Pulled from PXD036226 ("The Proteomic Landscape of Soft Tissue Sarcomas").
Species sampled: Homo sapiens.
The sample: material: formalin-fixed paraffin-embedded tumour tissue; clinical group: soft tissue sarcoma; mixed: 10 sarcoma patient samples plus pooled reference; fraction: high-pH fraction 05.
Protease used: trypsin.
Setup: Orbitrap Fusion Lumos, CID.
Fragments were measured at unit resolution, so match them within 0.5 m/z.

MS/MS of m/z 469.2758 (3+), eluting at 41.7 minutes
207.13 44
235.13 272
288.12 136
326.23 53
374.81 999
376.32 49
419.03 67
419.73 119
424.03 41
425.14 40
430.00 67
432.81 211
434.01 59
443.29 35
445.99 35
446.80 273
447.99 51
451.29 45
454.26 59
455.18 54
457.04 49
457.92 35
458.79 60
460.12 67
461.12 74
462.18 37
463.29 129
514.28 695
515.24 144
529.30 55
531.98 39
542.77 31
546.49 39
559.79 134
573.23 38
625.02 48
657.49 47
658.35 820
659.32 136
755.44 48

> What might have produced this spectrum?
[TMT6plex]-VTVEPHPELR
Estimated probability: 0.99
Other possibilities: none close

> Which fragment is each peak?
y6 2+ 374.81 | b4 658.35 | y4 514.28 | b6 2+ 446.80 | y4 iso1 515.24 | b4 iso1 659.32 | y2 288.12 | b8 2+ 559.79 | precursor-H2O 3+ 463.29 | b3 529.30 | b5 755.44

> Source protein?
Iron-sulfur cluster assembly factor IBA57, mitochondrial (IBA57, Q5T440), residues 149 to 158.